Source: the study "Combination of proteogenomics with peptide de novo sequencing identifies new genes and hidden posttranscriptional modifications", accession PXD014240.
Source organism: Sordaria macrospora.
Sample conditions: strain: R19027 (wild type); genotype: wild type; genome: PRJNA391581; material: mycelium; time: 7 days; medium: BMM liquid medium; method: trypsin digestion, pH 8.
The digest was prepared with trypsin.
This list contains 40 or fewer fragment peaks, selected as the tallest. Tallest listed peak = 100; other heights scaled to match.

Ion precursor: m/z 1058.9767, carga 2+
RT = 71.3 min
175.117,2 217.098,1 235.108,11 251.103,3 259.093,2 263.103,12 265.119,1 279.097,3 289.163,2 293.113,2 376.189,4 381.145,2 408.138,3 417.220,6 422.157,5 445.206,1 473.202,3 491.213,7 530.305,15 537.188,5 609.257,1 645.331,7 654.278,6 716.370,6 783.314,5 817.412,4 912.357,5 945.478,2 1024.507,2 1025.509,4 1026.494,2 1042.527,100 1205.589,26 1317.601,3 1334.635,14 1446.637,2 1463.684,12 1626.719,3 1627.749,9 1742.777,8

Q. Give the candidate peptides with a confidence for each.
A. N(+0.98)FIDYEEYPQTADIQNR
Confidence: confident, 98%
Also possible: none in contention

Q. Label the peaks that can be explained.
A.
- y9, 1042.527
- y10, 1205.589
- y4, 530.305
- y11, 1334.635
- y12, 1463.684
- b2, 263.103
- a2, 235.108
- y5, 645.331
- b4, 491.213
- y6, 716.370
- y3, 417.220
- b5, 654.278
- b7, 912.357
- internal-YEE, 422.157
- b6, 783.314
- b3, 376.189
- y7, 817.412
- y9-NH3, 1025.509
- b4-H2O, 473.202
- internal-DYE, 408.138
- internal-DY-CO, 251.103
- y13, 1626.719
- internal-DY, 279.097
- y11-NH3, 1317.601
- internal-YE, 293.113
- internal-EE, 259.093
- y12-NH3, 1446.637
- y1, 175.117
- y8, 945.478
- y2, 289.163
- y9-H2O, 1024.507
- internal-YE-CO, 265.119

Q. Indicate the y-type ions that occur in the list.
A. y1, y2, y3, y4, y5, y6, y7, y8, y9, y10, y11, y12 and y13.

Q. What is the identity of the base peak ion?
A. m/z 1042.527 corresponds to y9, i.e. the last 9 residues (PQTADIQNR), charge 1+.